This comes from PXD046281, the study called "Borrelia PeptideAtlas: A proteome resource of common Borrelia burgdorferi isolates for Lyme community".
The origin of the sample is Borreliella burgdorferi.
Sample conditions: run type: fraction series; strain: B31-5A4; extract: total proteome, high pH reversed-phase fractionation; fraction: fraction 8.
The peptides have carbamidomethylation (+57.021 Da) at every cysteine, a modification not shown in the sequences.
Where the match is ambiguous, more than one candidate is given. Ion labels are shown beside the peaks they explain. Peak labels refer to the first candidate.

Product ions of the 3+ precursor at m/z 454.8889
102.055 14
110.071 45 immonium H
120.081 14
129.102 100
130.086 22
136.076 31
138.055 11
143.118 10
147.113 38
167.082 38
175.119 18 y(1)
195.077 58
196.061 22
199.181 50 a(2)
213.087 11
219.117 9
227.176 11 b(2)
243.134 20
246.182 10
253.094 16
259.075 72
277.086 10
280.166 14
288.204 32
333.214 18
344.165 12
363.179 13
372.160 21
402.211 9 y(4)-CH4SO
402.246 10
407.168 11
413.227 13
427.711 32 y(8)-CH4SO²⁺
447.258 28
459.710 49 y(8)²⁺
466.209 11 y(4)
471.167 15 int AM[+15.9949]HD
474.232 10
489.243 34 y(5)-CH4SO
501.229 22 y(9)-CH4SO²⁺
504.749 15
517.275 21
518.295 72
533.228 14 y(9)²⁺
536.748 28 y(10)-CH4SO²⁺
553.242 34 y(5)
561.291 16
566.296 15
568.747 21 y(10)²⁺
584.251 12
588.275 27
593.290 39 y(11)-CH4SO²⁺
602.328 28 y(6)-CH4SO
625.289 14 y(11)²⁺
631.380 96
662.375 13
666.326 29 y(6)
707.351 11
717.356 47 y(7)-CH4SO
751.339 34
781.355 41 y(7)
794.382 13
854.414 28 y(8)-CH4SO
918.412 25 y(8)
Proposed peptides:
1) ILAM[+15.9949]HDISSM[+15.9949]GR, probability 0.99
Mods: oxidation on M4 and oxidation on M10 | Calculated monoisotopic mass: 1361.6432 Da | Mass error: +1.3 ppm | Share of listed intensity explained: 38% | Cleavages seen: 9 of 11 | Observed mass: 1361.645 Da | Order taken from the database: S9-G11